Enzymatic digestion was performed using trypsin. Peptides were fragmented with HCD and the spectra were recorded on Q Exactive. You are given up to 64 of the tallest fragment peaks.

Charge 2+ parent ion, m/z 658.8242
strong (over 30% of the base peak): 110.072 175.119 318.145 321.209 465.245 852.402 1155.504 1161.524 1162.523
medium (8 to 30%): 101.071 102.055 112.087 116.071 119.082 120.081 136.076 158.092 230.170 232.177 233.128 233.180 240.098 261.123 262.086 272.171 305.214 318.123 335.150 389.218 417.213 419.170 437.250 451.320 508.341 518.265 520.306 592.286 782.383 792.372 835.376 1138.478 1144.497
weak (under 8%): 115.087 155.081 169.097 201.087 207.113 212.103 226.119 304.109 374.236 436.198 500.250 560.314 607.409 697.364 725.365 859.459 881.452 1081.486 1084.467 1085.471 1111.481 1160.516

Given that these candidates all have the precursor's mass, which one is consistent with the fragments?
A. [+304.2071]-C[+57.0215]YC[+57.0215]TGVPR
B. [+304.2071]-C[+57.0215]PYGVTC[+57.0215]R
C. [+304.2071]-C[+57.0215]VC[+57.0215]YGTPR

B fits best. The number of matched b and y ions is 4 for A, 9 for B and 4 for C.

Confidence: confident
Annotation:
- 112.087: imm(R-NH3)
- 136.076: imm(Y)
- 158.092: y1-NH3
- 175.119: y1
- 305.214: tag ion
- 318.123: y2-NH3
- 318.145: int. PYG
- 335.150: y2
- 417.213: int. PYGV
- 419.170: y3-NH3
- 436.198: y3
- 437.250: a1
- 465.245: b1
- 518.265: int. PYGVT
- 592.286: y5
- 697.364: a3
- 725.365: b3
- 782.383: b4
- 835.376: y7-NH3
- 852.402: y7
- 881.452: b5